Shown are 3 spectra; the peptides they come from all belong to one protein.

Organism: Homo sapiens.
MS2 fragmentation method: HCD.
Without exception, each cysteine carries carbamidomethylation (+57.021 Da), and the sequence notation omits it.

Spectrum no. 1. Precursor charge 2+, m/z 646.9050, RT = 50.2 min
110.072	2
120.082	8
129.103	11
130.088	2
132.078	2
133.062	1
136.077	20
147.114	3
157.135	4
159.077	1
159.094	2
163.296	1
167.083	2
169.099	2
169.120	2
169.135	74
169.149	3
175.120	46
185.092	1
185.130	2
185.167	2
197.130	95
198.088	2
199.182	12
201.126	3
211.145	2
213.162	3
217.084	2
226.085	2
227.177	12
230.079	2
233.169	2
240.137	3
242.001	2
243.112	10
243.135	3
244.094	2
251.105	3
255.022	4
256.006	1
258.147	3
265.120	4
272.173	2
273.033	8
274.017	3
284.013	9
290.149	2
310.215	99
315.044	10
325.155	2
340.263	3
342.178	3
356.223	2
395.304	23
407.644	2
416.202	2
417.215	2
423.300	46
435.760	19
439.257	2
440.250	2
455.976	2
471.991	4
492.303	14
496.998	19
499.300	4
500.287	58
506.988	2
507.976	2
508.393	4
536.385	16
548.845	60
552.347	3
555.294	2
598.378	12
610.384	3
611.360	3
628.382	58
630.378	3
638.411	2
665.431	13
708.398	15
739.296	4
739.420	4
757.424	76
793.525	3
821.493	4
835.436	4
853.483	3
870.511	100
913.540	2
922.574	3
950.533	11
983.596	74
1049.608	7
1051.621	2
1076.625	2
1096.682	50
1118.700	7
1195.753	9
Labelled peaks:
a_2	169.135
y_1	175.120
VL-CO internal	185.167
b_2	197.130
LL-CO internal	199.182
PL internal	211.145
VL internal	213.162
LL internal	227.177
EK-H2O internal	240.137
LE internal	243.135
EK internal	258.147
y_2	290.149
b_3	310.215
LLL internal	340.263
LLE internal	356.223
a_4	395.304
b_4	423.300
y_7++	435.760
y_8++	492.303
y_4	500.287
a_5	508.393
b_5	536.385
y_9++	548.845
y_10++	598.378
y_5-NH3	611.360
y_5	628.382
b_6	665.431
y_6-H2O	739.420
y_6	757.424
b_7	793.525
y_7-NH3	853.483
y_7	870.511
y_8	983.596
y_9	1096.682
b_10	1118.700
y_10	1195.753
First choice: PVLLLEKPLDR - 0.99

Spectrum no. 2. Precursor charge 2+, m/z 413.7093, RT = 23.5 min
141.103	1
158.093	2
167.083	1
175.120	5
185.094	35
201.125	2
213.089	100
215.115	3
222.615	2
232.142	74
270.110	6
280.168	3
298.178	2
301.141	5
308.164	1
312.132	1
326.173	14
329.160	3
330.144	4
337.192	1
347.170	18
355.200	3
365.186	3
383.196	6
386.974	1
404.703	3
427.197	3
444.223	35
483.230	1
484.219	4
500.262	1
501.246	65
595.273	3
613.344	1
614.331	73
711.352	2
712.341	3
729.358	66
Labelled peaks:
y_1-NH3	158.093
y_1	175.120
a_2	185.094
b_2	213.089
y_2-NH3	215.115
y_4++	222.615
y_2	232.142
GPN(+0.98) internal	270.110
a_3	298.178
b_3-H2O	308.164
b_3	326.173
y_3-H2O	329.160
y_3-NH3	330.144
y_3	347.170
a_4	355.200
y_7++	365.186
b_4	383.196
p-H2O++	404.703
y_4-NH3	427.197
y_4	444.223
y_5-NH3	484.219
y_5	501.246
b_6	595.273
y_6	614.331
y_7-H2O	711.352
y_7	729.358
First choice: PDLGPN(+0.98)GR - 0.99

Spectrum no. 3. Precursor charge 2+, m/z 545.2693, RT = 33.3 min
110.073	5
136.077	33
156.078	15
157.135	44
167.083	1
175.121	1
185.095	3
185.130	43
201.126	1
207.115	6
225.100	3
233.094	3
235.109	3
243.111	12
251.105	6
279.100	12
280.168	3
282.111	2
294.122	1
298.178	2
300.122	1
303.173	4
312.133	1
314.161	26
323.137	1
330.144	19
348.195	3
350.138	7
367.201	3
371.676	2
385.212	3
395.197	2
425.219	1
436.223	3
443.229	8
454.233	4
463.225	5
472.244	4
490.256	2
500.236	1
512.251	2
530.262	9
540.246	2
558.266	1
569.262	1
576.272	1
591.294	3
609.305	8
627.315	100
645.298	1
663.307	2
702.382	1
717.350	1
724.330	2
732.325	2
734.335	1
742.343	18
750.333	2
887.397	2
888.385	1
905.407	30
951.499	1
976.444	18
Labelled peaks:
Imm-H	110.073
Imm-Y	136.077
y_1	156.078
a_2	157.135
PS-H2O internal	167.083
PS internal	185.095
b_2	185.130
SL internal	201.126
AY-CO internal	207.115
y_2-H2O	225.100
AY internal	235.109
y_2	243.111
YD-CO internal	251.105
YD internal	279.100
PSL-H2O internal	280.168
DPS-H2O internal	282.111
PSL internal	298.178
DPS internal	300.122
y_3-H2O	312.133
y_6++	314.161
y_3	330.144
b_3	348.195
AYD internal	350.138
y_7++	371.676
PSLS internal	385.212
y_4-H2O	425.219
y_4	443.229
b_4	463.225
PSLSS internal	472.244
y_5-H2O	512.251
y_5	530.262
y_6-H2O	609.305
y_6	627.315
y_7-H2O	724.330
y_7	742.343
y_8-H2O	887.397
y_8	905.407
y_9	976.444
First choice: IAYDPSLSSH - 0.99

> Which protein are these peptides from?
Protocadherin gamma-B1 (PCDHGB1, Q9Y5G3).

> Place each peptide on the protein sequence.
PVLLLEKPLDR (189-199), PDLGPNGR (475-482), IAYDPSLSSH (794-803).

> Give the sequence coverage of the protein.
The peptides cover 29 of the 927 residues, i.e. 3%.